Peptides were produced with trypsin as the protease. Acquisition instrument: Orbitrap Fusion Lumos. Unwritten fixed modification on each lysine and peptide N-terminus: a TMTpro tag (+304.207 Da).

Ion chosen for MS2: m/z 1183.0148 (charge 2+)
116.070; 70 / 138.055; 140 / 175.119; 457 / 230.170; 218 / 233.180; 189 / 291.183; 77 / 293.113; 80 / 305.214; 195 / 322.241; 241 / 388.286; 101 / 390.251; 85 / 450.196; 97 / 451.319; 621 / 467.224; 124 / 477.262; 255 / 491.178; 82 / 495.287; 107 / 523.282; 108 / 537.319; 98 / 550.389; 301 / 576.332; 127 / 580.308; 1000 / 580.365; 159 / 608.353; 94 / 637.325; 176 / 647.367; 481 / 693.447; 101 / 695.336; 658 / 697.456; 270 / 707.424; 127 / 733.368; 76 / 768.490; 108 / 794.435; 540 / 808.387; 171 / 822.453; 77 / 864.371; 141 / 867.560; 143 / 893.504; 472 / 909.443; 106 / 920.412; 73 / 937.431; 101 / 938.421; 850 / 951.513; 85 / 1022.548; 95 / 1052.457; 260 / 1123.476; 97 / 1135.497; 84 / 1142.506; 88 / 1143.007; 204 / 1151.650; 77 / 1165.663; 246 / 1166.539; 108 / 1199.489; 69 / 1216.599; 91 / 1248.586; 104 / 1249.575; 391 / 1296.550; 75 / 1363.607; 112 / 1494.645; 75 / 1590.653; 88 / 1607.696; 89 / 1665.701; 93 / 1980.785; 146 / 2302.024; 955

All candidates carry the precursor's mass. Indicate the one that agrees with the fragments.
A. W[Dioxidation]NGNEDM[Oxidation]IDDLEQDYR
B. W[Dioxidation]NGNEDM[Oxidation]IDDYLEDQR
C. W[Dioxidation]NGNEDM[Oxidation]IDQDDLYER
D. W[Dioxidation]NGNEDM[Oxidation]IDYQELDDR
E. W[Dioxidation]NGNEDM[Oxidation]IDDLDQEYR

W[Dioxidation]NGNEDM[Oxidation]IDQDDLYER (C).

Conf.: 90%
Fragment matches:
175.119 → y1+ +R
467.224 → y3+ +YE
580.308 → y4+ +L
695.336 → y5+ +D
938.421 → y7+ +QD
1166.539 → y9+ +ID
523.282 → b1+ +W[Dioxidation]
637.325 → b2+ +N
808.387 → b4+ +GN
937.431 → b5+ +E
1052.457 → b6+ +D
1199.489 → b7+ +M[Oxidation]
450.196 → y3-NH3+
1249.575 → y10-CH4SO+
1296.550 → y10-NH3+
920.412 → b5-NH3+
1135.497 → b7-CH4SO+
1248.586 → b8-CH4SO+
1363.607 → b9-CH4SO+
495.287 → a1+
909.443 → a5+
491.178 → internal DM[Oxidation]ID
305.214 → whole tag